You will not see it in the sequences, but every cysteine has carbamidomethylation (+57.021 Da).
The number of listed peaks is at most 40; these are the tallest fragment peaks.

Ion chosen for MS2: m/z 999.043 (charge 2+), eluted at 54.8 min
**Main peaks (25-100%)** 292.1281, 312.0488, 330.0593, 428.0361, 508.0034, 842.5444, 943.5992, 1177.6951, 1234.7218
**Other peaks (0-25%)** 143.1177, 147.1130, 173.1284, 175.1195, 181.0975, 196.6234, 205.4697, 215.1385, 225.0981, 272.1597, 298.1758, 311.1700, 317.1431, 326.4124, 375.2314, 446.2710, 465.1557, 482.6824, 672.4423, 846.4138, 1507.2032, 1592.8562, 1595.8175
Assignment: YQLTEQGPHTGIIIASLR
Confidence: 0.99
Elemental formula: C89H145N25O27
Monoisotopic mass: 1996.0742 Da
Matched intensity: 50%
Backbone bonds with an ion: 10 of 17
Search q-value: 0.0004
Precursor neutral mass: 1996.071 Da
Order not fixed by the main ion series: Y1-Q2, T4-Q6, P8-H9, G11-I12, S16-L17
Fragment assignments:
175.1195  y1
375.2314  y3
446.2710  y4
672.4423  y6
842.5444  y8
943.5992  y9
1177.6951  y11
1234.7218  y12
1592.8562  y15
292.1281  b2
215.1385  int LT
272.1597  int TGI

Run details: Phosphopeptide enrichment by HAMMOC; proteomics LC-MS/MS processed with MaxQuant. Cleavage enzyme: trypsin.